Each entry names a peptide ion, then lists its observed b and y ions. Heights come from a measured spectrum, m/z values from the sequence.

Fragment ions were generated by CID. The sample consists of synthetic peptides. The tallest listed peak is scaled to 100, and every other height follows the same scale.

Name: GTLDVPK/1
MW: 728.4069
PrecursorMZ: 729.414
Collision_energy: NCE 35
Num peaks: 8
244.166 100 y2
272.160 4 b3
343.234 31 y3
387.187 34 b4
458.261 44 y4
486.256 90 b5
571.345 8 y5
583.309 4 b6

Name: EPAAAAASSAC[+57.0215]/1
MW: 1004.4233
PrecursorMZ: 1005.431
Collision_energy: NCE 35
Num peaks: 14
337.118 3 y3
424.150 4 y4
440.214 3 b5
495.187 17 y5
511.251 19 b6
566.224 25 y6
582.288 37 b7
637.261 15 y7
669.320 33 b8
708.298 13 y8
756.352 32 b9
779.335 5 y9
827.389 100 b10
876.388 4 y10

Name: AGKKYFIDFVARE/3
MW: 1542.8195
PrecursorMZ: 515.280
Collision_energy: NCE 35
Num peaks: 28
237.637 2 y4^2+
257.161 2 b3
304.162 4 y2
311.171 9 y5^2+
348.197 6 b6^2+
368.685 6 y6^2+
375.199 69 y3
385.256 3 b4
404.739 48 b7^2+
425.227 3 y7^2+
462.253 96 b8^2+
474.267 72 y4
498.761 9 y8^2+
535.787 27 b9^2+
548.319 8 b5
585.321 23 b10^2+
620.840 2 b11^2+
621.336 83 y5
644.340 12 y10^2+
695.388 16 b6
698.890 5 b12^2+
708.388 5 y11^2+
736.362 100 y6
736.898 51 y12^2+
808.472 18 b7
849.446 5 y7
923.499 8 b8
1070.567 2 b9

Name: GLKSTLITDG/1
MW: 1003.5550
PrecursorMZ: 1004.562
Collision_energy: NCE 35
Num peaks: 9
386.240 2 b4
487.287 4 b5
600.372 31 b6
619.330 2 y6
706.362 3 y7
713.456 100 b7
814.503 42 b8
834.457 14 y8
929.530 85 b9

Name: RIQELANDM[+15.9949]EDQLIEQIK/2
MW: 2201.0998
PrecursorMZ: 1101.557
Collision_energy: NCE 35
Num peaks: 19
517.298 17 y4
527.294 17 b4
640.378 17 b5
711.415 17 b6
786.870 25 b13^2+
825.458 17 b7
843.412 8 b14^2+
871.525 50 y7
940.485 100 b8
971.962 8 b16^2+
986.552 17 y8
1028.504 17 b17^2+
1216.563 17 b10
1262.630 42 y10
1331.590 67 b11
1459.648 17 b12
1572.732 17 b13
1685.816 33 b14
1814.859 17 b15

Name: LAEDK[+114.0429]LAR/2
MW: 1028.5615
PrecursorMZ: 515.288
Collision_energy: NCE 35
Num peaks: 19
175.119 15 y1
185.128 16 b2
246.156 15 y2
301.193 1 y4^2+
314.171 5 b3
358.706 1 y5^2+
359.240 17 y3
392.714 1 b6^2+
423.227 25 y6^2+
428.232 3 b7^2+
429.198 13 b4
458.746 100 y7^2+
601.378 22 y4
671.336 10 b5
716.405 26 y5
784.420 16 b6
845.448 44 y6
855.457 16 b7
916.485 7 y7

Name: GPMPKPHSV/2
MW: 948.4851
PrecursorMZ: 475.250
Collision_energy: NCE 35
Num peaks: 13
155.081 13 b2
205.118 12 y2
286.122 15 b3
332.692 8 y6^2+
373.194 15 b7^2+
398.213 15 y7^2+
416.710 37 b8^2+
439.230 12 y4
446.739 4 y8^2+
567.325 2 y5
664.378 100 y6
745.381 23 b7
795.418 10 y7

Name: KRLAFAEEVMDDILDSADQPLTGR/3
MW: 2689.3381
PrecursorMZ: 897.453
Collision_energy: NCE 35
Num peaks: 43
333.188 5 y3
446.272 3 y4
522.795 7 b9^2+
543.325 66 y5
586.799 1 y11^2+
588.316 5 b10^2+
616.393 3 b5
643.341 3 y12^2+
645.829 16 b11^2+
671.383 29 y6
687.430 4 b6
703.343 20 b12^2+
758.368 1 y14^2+
759.885 54 b13^2+
786.410 43 y7
816.473 75 b7
823.888 3 y15^2+
857.448 28 y8
873.940 72 b15^2+
917.456 14 b16^2+
944.480 47 y9
945.515 25 b8
952.975 43 b17^2+
1002.465 3 y18^2+
1010.488 45 b18^2+
1044.584 7 b9
1059.506 59 y10
1074.518 100 b19^2+
1123.044 7 b20^2+
1147.036 1 y21^2+
1172.591 38 y11
1175.624 5 b10
1179.586 24 b21^2+
1230.110 25 b22^2+
1258.620 7 b23^2+
1281.629 4 y23^2+
1285.675 7 y12
1290.651 3 b11
1400.702 5 y13
1405.678 3 b12
1515.729 3 y14
1518.762 3 b13
1646.769 1 y15